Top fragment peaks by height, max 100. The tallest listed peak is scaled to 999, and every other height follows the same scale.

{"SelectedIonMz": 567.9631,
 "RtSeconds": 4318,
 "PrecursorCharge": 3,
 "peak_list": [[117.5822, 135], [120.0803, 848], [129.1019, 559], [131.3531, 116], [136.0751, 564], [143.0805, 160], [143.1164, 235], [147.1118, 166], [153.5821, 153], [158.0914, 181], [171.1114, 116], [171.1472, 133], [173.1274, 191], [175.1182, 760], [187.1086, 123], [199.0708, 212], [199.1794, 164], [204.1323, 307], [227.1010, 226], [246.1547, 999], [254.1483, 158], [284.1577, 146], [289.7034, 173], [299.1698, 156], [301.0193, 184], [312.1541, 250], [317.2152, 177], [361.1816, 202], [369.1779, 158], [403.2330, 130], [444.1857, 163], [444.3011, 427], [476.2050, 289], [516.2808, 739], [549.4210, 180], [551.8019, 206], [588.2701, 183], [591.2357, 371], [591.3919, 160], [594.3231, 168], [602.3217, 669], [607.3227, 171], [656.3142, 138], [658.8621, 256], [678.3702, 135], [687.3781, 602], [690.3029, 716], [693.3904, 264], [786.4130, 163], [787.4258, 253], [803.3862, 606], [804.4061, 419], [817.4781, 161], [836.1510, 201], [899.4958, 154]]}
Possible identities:
1. MKDLANILLVDDDAR	99%
Chemical formula: C72H124N20O25S | Bonds covered: 8 of 14 | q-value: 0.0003 | Organism: Nitrospira moscoviensis | Precursor neutral mass: 1700.867 Da | Order taken from the database: M1-I7
Fragment annotation: 246.1547 -> y2, 175.1182 -> y1, 690.3029 -> y6, 803.3862 -> y7, 591.2357 -> y5, 476.2050 -> y4, 361.1816 -> y3, 158.0914 -> y1-NH3, 786.4130 -> b7, 299.1698 -> internal-LAN, 899.4958 -> b8

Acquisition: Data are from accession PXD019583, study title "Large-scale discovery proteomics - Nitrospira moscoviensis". organism=Nitrospira moscoviensis. Sample details: run type: fraction series; strain: M-1; genome: NZ_CP011801.1; material: cells; medium: NOB mineral salts medium with nitrite; setting: membrane bioreactor, steady state; extract: soluble protein fraction, high pH reversed-phase fractionated; fraction: high pH fraction 5. Proteins were cut into peptides with trypsin. Which instrument? Q Exactive.